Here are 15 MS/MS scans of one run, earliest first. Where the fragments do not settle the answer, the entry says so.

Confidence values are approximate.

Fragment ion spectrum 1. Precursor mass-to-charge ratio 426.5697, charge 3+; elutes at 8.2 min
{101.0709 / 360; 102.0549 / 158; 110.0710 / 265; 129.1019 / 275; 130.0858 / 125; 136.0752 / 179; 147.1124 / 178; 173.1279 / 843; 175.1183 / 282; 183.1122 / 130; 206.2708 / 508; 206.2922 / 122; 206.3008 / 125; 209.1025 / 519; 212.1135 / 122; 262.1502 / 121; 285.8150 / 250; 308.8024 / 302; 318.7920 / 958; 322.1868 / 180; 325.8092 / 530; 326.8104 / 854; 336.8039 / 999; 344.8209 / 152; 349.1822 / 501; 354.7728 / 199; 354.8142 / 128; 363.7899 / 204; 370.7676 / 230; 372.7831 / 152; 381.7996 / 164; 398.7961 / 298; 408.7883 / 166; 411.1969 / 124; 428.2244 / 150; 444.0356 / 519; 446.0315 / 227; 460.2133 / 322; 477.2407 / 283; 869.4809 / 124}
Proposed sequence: TVAHIQTVQH[Oxidation]K (prob. 40%)
Fragment ions: immonium Q (101.0709); immonium H (110.0710); y1-H2O (129.1019); y1-NH3 (130.0858); y1 (147.1124); a2 (173.1279); b2-H2O (183.1122); y3-NH3 (411.1969); y3 (428.2244); y7 (869.4809)

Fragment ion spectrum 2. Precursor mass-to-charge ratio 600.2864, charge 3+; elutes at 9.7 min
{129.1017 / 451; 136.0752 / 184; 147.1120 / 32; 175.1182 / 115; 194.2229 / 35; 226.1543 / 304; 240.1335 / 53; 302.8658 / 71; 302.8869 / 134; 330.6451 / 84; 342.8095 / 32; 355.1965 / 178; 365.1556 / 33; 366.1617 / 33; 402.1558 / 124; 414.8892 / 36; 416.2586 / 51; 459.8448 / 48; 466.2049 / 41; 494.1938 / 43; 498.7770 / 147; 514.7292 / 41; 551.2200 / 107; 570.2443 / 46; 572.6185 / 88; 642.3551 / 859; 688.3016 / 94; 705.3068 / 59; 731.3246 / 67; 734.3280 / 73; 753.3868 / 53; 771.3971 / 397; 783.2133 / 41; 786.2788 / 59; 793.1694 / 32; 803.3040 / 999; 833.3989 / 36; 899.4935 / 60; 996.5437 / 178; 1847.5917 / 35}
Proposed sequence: RGEEGHDPKEPEQLR and a sodium ion in place of a proton (+21.982 Da), position not fixed by the fragments (prob. 90%)
Fragment ions: y1 (175.1182); internal PK (226.1543); internal PKE (355.1965); b3 (365.1556); b7(2+) (402.1558); y3 (416.2586); a4 (466.2049); b4 (494.1938); y8(2+) (498.7770); b9(2+) (514.7292); b5 (551.2200); b10-H2O(2+) (570.2443); y5 (642.3551); y6-H2O (753.3868); y6 (771.3971); b7-NH3 (786.2788); b7 (803.3040); y7 (899.4935); y8 (996.5437)

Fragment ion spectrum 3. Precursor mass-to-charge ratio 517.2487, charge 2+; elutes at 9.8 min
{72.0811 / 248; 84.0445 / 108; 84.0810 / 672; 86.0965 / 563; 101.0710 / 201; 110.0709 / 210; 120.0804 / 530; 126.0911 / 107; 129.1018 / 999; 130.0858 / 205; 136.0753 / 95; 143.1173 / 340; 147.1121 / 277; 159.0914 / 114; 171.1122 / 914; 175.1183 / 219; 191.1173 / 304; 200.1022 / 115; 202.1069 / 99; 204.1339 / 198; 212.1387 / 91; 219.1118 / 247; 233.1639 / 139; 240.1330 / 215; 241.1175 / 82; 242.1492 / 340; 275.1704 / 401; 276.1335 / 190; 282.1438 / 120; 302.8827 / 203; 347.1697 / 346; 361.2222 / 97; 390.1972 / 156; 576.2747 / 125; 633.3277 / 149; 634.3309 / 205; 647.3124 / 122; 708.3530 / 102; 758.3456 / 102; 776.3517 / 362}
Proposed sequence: [Acetyl]-SKEAWDAGK (prob. 90%)
Modifications: acetylation on the N-terminus
Backbone bonds with an ion: 7 of 8
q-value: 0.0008
Order not fixed by the main ion series: S1-K2
Fragment ions: immonium E-H2O (84.0445); immonium K-NH3 (84.0810); y1-H2O (129.1018); y1-NH3 (130.0858); y1 (147.1121); immonium W (159.0914); y2 (204.1339); b2-H2O (240.1330); b2-NH3 (241.1175); y3 (275.1704); y4 (390.1972); y5 (576.2747); y6 (647.3124); y7-H2O (758.3456); y7 (776.3517)

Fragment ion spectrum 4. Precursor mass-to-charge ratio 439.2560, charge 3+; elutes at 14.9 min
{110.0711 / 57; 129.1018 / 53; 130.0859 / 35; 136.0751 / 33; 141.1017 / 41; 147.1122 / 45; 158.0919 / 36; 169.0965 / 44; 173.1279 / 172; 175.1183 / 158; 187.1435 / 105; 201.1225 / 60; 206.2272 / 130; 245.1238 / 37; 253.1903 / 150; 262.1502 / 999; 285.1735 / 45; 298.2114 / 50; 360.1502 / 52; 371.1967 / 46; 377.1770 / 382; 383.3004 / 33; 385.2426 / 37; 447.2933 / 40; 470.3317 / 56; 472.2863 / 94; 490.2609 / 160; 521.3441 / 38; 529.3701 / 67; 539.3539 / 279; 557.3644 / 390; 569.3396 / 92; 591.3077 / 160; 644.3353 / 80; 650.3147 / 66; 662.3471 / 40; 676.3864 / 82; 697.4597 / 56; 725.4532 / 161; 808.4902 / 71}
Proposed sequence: LPEHVAVPPTVR picked at isotope +1 (prob. 60%)
Fragment ions: immonium H (110.0711); y1-NH3 (158.0919); y1 (175.1183); y5(2+) (285.1735); y4 (472.2863); y5 (569.3396)

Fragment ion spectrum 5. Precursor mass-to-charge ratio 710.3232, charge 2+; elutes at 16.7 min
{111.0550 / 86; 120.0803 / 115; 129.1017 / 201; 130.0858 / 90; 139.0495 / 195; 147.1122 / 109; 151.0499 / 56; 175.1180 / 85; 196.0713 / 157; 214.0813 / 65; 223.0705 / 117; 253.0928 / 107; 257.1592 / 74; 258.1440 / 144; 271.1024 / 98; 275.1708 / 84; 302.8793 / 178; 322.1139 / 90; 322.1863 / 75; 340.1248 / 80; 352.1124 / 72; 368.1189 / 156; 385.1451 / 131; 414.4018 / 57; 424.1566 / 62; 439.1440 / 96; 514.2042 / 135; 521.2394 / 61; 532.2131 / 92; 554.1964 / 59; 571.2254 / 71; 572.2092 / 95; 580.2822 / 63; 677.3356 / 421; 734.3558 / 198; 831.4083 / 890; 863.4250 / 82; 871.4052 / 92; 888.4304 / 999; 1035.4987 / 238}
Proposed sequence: [Acetyl]-GGGGNFGPGPGSNFR (prob. 40%)
Fragment ions: immonium F (120.0803); b2-H2O (139.0495); y1 (175.1180); b3-H2O (196.0713); b3 (214.0813); b4-H2O (253.0928); b4 (271.1024); y2 (322.1863); b5-NH3 (368.1189); b5 (385.1451); b6-H2O (514.2042); b6 (532.2131); b7-H2O (571.2254); b7-NH3 (572.2092); y5 (580.2822); y6 (677.3356); y7 (734.3558); y8 (831.4083); y9-NH3 (871.4052); y9 (888.4304); y10 (1035.4987)

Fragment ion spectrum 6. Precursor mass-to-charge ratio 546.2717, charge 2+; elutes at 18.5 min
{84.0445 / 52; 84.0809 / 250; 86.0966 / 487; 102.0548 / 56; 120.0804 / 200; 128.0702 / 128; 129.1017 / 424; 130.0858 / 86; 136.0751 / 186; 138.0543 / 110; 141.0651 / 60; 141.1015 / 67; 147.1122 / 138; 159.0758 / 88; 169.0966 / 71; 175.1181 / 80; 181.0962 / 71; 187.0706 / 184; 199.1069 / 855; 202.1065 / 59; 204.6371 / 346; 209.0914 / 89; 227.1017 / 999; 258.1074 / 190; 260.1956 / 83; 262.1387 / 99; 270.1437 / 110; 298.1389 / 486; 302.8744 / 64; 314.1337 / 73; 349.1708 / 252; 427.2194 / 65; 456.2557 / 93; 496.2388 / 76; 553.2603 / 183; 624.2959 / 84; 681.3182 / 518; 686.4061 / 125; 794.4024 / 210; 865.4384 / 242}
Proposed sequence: [Delta:H(2)C(2)]-EAALGAGFSDK (prob. 90%)
Modifications: an acetaldehyde adduct on the N-terminus
Backbone bonds with an ion: 9 of 10
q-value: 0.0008
Order not fixed by the main ion series: E1-A2
Fragment ions: immonium E-H2O (84.0445); immonium K-NH3 (84.0809); immonium L/I (86.0966); immonium E (102.0548); immonium F (120.0804); a1 (128.0702); y1-H2O (129.1017); y1-NH3 (130.0858); y1 (147.1122); a2 (199.1069); b2-H2O (209.0914); b2 (227.1017); y2 (262.1387); a3 (270.1437); b3 (298.1389); y3 (349.1708); y4 (496.2388); y5 (553.2603); y6 (624.2959); y7 (681.3182); y8 (794.4024); y9 (865.4384)

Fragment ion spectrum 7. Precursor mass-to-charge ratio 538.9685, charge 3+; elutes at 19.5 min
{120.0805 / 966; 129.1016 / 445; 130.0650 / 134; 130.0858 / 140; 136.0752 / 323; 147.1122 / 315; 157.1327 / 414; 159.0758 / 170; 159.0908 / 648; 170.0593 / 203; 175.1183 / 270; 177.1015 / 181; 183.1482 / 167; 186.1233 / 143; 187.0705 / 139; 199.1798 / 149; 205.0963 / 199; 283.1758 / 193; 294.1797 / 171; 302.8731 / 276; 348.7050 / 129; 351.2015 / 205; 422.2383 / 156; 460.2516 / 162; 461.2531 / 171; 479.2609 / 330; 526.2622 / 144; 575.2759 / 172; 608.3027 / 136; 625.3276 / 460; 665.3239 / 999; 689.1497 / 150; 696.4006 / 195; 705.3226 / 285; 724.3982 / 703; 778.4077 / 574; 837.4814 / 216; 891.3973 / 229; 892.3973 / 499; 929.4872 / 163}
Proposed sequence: VPK[Carbamidomethyl]ENVLIGEGAGFK (prob. 35%)
Fragment ions: immonium F (120.0805); y1-H2O (129.1016); y1-NH3 (130.0858); y1 (147.1122); internal GE-CO (159.0758); internal GF-CO (177.1015); internal GE (187.0705); internal GF (205.0963); internal PK[Carbamidomethyl] (283.1758); y2 (294.1797); y3 (351.2015); y4 (422.2383); y5 (479.2609); internal PK[Carbamidomethyl]EN (526.2622); y6 (608.3027); b5 (625.3276); y7 (665.3239); a6 (696.4006); b6 (724.3982); y8 (778.4077); b7 (837.4814)

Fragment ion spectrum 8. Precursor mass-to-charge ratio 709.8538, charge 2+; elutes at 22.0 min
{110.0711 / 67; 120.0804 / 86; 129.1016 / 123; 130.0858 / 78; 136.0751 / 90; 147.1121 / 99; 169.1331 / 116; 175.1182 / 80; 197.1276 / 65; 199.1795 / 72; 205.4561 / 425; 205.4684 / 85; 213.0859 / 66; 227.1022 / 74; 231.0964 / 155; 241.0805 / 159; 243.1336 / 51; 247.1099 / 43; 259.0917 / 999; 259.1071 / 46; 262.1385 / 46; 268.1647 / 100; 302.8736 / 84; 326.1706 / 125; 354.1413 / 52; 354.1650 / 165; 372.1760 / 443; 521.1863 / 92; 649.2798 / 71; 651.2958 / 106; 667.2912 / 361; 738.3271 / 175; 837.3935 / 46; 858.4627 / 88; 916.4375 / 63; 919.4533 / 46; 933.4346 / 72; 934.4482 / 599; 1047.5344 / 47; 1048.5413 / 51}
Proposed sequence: EEIIPVAP[Oxidation]EYDK (prob. 70%)
Fragment ions: y1-H2O (129.1016); y1-NH3 (130.0858); immonium Y (136.0751); y1 (147.1121); internal PV-CO (169.1331); internal PV (197.1276); a2 (231.0964); b2-H2O (241.0805); internal EI (243.1336); b2 (259.0917); y2 (262.1385); internal PVA (268.1647); b3-H2O (354.1650); b3 (372.1760); internal P[Oxidation]EYD (521.1863); y5-H2O (649.2798); y5 (667.2912); y6 (738.3271); y7 (837.3935); y8-H2O (916.4375); y8 (934.4482); y9 (1047.5344); y9 isotope (1048.5413)

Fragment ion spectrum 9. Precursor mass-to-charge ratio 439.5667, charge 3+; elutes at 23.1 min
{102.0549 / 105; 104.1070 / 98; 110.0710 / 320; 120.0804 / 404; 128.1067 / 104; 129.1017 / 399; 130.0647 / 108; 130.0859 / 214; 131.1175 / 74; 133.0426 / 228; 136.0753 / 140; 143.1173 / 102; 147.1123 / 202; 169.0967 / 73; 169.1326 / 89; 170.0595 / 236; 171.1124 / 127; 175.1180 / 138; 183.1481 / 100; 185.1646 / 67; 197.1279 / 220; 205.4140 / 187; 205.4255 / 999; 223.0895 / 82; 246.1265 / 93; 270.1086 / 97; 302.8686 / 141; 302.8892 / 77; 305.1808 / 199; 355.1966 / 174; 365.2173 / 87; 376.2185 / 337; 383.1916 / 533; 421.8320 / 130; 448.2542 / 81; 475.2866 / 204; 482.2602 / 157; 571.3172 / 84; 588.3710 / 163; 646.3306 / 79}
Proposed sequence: [Delta:H(2)C(2)]-LGGEVSC[Carbamidomethyl]LVAGTK (prob. 90%)
Modifications: an acetaldehyde adduct on the N-terminus and carbamidomethylation on C7
Backbone bonds with an ion: 8 of 12
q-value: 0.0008
Order not fixed by the main ion series: L1-G2, G3-E4, S6-C7, G11-T12
Fragment ions: immonium E (102.0549); y1-H2O (129.1017); y1-NH3 (130.0859); immonium C(cam) (133.0426); y1 (147.1123); a2 (169.1326); b2 (197.1279); y3 (305.1808); a4 (355.1966); y4 (376.2185); b4 (383.1916); y5 (475.2866); b5 (482.2602); y6 (588.3710)

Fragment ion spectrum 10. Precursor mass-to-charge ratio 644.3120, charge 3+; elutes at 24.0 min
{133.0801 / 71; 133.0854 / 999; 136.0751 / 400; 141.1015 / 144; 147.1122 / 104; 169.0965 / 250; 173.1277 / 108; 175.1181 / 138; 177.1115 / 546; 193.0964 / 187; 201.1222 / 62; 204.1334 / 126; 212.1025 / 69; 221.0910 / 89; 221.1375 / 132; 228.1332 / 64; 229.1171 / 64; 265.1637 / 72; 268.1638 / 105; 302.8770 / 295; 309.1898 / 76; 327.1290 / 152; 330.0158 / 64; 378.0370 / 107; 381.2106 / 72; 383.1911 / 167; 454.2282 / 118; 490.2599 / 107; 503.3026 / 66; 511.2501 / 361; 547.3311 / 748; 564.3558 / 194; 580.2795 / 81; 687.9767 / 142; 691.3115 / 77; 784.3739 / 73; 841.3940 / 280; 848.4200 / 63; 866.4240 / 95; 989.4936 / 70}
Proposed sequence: [Delta:H(2)C(2)]-AAVDAGFVPNDMQVGQTGK (prob. 90%)
Modifications: an acetaldehyde adduct on the N-terminus
Backbone bonds with an ion: 9 of 18
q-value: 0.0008
Order not fixed by the main ion series: A1-A2, F7-D11, M12-V14, G15-T17
Fragment ions: a2 (141.1015); y1 (147.1122); b2 (169.0965); y2 (204.1334); b3 (268.1638); internal PND (327.1290); b4 (383.1911); b5 (454.2282); y5 (490.2599); b6 (511.2501); y8 (848.4200)

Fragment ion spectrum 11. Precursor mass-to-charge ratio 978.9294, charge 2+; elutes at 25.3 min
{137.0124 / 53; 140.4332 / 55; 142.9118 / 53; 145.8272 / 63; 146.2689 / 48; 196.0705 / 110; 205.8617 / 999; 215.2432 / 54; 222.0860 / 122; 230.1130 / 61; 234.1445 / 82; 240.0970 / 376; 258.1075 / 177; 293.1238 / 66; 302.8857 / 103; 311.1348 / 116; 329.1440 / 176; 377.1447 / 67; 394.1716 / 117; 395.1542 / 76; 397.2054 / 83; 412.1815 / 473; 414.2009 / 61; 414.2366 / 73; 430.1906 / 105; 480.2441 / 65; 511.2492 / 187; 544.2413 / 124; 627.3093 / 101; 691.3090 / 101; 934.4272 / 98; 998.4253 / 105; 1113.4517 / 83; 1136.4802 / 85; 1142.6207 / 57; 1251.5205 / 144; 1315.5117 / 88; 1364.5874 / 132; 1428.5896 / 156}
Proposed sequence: [Acetyl]-NTATVLDSDGSYFM[Oxidation]YSK (prob. 90%)
Modifications: acetylation on the N-terminus and oxidation on M14
Backbone bonds with an ion: 11 of 16
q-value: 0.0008
Order not fixed by the main ion series: N1-T2, D7-S8, G10-Y12, S16-K17
Fragment ions: a2 (230.1130); y2 (234.1445); b2-H2O (240.0970); b2 (258.1075); b3-H2O (311.1348); b3 (329.1440); y3 (397.2054); b4-H2O (412.1815); b4 (430.1906); y4-CH4SO (480.2441); b5-H2O (511.2492); y4 (544.2413); y5-CH4SO (627.3093); y5 (691.3090); y8-CH4SO (934.4272); y8 (998.4253); y9 (1113.4517); y10-CH4SO (1136.4802); y11 (1315.5117); y12-CH4SO (1364.5874); y12 (1428.5896)

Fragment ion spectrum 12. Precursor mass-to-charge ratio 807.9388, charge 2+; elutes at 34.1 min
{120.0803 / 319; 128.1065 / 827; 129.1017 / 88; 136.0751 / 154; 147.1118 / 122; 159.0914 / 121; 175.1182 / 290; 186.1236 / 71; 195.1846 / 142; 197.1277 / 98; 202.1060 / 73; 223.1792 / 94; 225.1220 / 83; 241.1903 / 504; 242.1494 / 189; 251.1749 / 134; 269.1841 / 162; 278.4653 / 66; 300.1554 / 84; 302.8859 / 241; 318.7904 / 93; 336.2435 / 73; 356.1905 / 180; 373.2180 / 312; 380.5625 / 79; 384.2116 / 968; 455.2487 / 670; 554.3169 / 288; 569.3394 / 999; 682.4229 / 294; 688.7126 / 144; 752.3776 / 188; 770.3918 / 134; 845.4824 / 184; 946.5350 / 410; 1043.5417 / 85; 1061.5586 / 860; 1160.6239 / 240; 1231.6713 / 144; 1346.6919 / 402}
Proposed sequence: [Acetyl]-LLDAVDTYIPVPTR (prob. 85%)
Modifications: acetylation on the N-terminus
Backbone bonds with an ion: 10 of 13
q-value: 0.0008
Order not fixed by the main ion series: L1-L2, P10-V11, P12-T13
Fragment ions: a1 (128.1065); immonium Y (136.0751); y1 (175.1182); internal PV (197.1277); a2 (241.1903); b2-H2O (251.1749); b2 (269.1841); internal LDA (300.1554); y3-NH3 (356.1905); y3 (373.2180); b3 (384.2116); b4 (455.2487); b5 (554.3169); y5 (569.3394); y6 (682.4229); b7-H2O (752.3776); b7 (770.3918); y7 (845.4824); y8 (946.5350); y9-H2O (1043.5417); y9 (1061.5586); y10 (1160.6239); y11 (1231.6713); y12 (1346.6919)

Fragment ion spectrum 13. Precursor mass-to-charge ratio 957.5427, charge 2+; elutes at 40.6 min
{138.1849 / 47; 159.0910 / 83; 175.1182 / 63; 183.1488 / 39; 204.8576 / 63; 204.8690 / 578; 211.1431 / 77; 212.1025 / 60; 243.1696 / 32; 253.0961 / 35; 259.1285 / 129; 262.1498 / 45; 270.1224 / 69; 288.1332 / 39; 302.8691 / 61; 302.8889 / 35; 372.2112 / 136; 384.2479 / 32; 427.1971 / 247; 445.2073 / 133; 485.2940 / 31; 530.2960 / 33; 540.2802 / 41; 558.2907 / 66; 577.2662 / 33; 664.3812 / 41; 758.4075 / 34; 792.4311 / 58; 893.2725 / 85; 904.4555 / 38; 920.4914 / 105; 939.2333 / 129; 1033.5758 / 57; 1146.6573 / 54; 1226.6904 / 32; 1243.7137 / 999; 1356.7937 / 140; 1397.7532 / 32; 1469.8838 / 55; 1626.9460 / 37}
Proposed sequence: no confident match

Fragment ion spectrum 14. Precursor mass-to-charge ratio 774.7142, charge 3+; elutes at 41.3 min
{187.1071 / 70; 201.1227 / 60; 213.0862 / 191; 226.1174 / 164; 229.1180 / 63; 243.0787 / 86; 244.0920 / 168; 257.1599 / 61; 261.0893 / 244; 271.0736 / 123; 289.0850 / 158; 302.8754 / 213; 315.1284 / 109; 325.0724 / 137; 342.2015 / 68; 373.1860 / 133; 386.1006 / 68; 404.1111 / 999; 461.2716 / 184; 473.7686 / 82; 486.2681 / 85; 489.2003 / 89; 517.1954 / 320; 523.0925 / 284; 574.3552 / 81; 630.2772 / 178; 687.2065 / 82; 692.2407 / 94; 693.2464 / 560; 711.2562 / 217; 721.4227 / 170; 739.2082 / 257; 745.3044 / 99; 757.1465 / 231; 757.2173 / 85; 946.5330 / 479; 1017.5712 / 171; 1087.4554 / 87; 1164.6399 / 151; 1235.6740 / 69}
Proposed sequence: [Acetyl]-DMDLIDVNEAFAPQFLSVQK (prob. 85%)
Modifications: acetylation on the N-terminus
Backbone bonds with an ion: 12 of 19
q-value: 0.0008
Order not fixed by the main ion series: D1-M2, V7-E9, P13-Q14, S17-K20
Fragment ions: internal SV (187.1071); internal LS (201.1227); internal PQ (226.1174); internal DL (229.1180); internal NE (244.0920); y2-H2O (257.1599); a2 (261.0893); b2-H2O (271.0736); b2 (289.0850); internal NEA (315.1284); internal DLI (342.2015); internal PQF (373.1860); b3-H2O (386.1006); b3 (404.1111); y4 (461.2716); y8(2+) (473.7686); internal PQFL (486.2681); a4 (489.2003); b4 (517.1954); y5 (574.3552); b5 (630.2772); y6 (721.4227); b6 (745.3044); y8 (946.5330); y9 (1017.5712); b9 (1087.4554); y10 (1164.6399); y11 (1235.6740)

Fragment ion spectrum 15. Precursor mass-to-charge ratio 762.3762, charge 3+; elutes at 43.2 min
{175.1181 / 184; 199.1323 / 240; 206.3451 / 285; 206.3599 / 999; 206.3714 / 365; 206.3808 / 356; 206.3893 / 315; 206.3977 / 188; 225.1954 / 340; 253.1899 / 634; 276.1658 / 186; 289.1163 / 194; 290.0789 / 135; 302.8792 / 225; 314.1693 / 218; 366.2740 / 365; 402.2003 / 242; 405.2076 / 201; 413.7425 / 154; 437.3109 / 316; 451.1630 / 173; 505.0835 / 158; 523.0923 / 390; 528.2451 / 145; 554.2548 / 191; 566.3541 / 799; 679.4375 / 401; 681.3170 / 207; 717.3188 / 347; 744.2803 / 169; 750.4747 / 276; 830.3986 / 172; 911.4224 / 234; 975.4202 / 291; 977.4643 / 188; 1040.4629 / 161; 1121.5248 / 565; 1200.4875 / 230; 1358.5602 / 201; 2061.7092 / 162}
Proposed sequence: [Delta:H(2)C(2)]-LLIAELAISAC[Carbamidomethyl]EFM[Oxidation]FEETR (prob. 90%)
Modifications: an acetaldehyde adduct on the N-terminus, carbamidomethylation on C11 and oxidation on M14
Backbone bonds with an ion: 11 of 18
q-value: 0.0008
Order not fixed by the main ion series: L1-L2, I8-E12, F13-M14, F15-E16
Fragment ions: y1 (175.1181); a2 (225.1954); b2 (253.1899); y2 (276.1658); internal IAE (314.1693); b3 (366.2740); y3 (405.2076); b4 (437.3109); b5 (566.3541); b6 (679.4375); y5 (681.3170); b7 (750.4747); y7-CH4SO (911.4224); y7 (975.4202); y8-CH4SO (1040.4629); y9-CH4SO (1200.4875); y11-CH4SO (1358.5602)

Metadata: The biological source of the sample is Mus musculus. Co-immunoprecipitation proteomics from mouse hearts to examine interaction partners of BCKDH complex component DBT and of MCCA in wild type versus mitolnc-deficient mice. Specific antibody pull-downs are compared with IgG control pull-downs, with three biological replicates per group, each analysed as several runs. Experimental condition: genotype: wild type; treatment: IgG control pull-down. enzyme=trypsin. Recorded with HCD fragmentation (instrument: Q Exactive).